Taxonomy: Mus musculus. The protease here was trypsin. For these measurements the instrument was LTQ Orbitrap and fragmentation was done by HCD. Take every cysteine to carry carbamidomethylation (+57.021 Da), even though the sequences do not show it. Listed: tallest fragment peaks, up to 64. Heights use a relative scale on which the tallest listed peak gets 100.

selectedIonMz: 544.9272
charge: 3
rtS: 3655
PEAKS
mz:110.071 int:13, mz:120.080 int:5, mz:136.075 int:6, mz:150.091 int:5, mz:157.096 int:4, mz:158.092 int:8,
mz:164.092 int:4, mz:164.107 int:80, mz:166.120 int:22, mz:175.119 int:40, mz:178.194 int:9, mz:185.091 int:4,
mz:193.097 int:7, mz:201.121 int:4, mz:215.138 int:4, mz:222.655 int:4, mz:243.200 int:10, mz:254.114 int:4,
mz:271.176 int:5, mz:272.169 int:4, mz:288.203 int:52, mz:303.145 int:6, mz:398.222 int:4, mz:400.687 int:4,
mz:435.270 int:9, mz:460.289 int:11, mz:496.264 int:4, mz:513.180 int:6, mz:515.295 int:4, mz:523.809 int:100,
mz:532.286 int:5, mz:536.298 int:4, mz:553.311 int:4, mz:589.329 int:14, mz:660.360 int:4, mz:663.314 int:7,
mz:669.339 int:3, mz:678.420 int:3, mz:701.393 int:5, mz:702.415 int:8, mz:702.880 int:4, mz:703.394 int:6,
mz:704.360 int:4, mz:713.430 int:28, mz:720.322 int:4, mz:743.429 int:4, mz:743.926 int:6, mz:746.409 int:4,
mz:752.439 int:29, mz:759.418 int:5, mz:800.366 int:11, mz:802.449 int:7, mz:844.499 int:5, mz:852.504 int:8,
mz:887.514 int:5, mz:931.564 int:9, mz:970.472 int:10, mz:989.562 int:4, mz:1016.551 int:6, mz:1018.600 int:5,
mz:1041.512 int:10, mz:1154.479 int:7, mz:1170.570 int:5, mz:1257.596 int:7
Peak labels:
110.071,imm H
136.075,imm Y
158.092,y1-NH3
164.107,a1
175.119,y1
271.176,y2-NH3
288.203,y2
400.687,y6^2
513.180,internal HEMD
663.314,y5
720.322,b7
800.366,y6
970.472,b9
1041.512,y9
1170.570,y10
1257.596,y11
Call: (me2)-YSPSEAGLHEMDIR (high)
Mods: dimethylation on the N-terminus; Calculated monoisotopic mass: 1631.7614 Da; Mass error: -1.0 ppm; Explained intensity: 39%; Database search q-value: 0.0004; Precursor neutral mass: 1631.760 Da; Residues whose order the peaks leave open: Y1-P3, A6-G7, E10-D12